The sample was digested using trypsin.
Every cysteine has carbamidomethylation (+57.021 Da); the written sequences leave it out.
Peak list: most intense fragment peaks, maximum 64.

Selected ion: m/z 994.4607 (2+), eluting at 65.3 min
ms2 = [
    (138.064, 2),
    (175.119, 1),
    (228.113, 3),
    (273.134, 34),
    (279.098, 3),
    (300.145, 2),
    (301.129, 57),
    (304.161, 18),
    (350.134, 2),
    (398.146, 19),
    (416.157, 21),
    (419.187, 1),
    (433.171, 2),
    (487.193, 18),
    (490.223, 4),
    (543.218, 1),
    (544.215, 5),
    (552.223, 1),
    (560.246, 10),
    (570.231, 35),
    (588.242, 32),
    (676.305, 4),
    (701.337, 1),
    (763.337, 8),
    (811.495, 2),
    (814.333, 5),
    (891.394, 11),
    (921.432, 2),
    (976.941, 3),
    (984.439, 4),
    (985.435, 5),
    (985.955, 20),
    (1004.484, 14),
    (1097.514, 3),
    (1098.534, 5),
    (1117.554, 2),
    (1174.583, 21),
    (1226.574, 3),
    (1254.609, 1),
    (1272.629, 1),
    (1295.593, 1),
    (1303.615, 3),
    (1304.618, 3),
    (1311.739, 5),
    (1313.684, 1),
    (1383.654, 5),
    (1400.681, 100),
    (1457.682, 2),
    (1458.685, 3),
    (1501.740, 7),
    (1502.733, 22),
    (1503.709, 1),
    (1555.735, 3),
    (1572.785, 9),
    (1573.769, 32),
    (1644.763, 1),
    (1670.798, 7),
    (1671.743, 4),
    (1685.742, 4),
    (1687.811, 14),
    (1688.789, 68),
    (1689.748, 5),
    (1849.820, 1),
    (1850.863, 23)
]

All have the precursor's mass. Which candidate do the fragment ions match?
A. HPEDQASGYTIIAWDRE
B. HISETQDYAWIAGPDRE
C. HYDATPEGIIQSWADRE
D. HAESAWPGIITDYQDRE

C. Matching b and y ions: 5 for A, 3 for B, 22 for C and 3 for D.

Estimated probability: 99%
Fragment matches: y12 = 1400.681, b2 = 301.129, b5-H2O = 570.231, a2 = 273.134, b5 = 588.242, y16 = 1850.863, y10 = 1174.583, b3 = 416.157, p-NH3++ = 985.955, b3-H2O = 398.146, y2 = 304.161, b4 = 487.193, y8 = 1004.484, y15 = 1687.811, y7 = 891.394, a5 = 560.246, y14 = 1572.785, y6 = 763.337, y13 = 1501.740, b7 = 814.333, y12-NH3 = 1383.654, b9 M+1 = 985.435, y5 = 676.305, y4 = 490.223, b9 = 984.439, y11 M+1 = 1304.618, b10 = 1097.514, int(YD) = 279.098, y11 = 1303.615, y14-NH3 = 1555.735, y9 = 1117.554, int(YDA) = 350.134, b12-NH3 = 1295.593, y3 = 419.187